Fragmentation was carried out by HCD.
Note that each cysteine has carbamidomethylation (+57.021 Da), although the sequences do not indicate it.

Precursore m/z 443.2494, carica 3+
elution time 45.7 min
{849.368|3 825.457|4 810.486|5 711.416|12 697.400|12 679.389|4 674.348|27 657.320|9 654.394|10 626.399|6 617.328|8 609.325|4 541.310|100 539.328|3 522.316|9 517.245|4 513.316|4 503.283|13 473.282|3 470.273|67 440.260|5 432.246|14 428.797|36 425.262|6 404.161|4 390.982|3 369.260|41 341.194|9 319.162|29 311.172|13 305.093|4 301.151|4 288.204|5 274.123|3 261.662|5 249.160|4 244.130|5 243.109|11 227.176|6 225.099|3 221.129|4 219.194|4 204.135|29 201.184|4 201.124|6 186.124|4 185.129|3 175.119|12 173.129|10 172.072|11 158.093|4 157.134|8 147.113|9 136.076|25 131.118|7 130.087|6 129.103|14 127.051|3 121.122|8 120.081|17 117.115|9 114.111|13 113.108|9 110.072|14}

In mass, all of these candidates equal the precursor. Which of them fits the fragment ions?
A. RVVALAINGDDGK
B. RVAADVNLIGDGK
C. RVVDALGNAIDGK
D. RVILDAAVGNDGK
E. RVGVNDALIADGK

Select C (RVVDALGNAIDGK). Matched ions (b and y): 3 for A, 3 for B, 12 for C, 4 for D and 5 for E.

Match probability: 99%
Explained peaks:
y(1)-18: 129.103
y(1)-17: 130.087
y(1): 147.113
internal AL-28: 157.134
internal GN: 172.072
internal AL: 185.129
y(2)-18: 186.124
y(2): 204.135
internal GNA: 243.109
y(3)-18: 301.151
y(3): 319.162
y(4): 432.246
b(4): 470.273
y(5): 503.283
a(5): 513.316
b(5): 541.310
y(6): 617.328
a(6): 626.399
b(6): 654.394
y(7)-17: 657.320
y(7): 674.348
b(7): 711.416
b(8): 825.457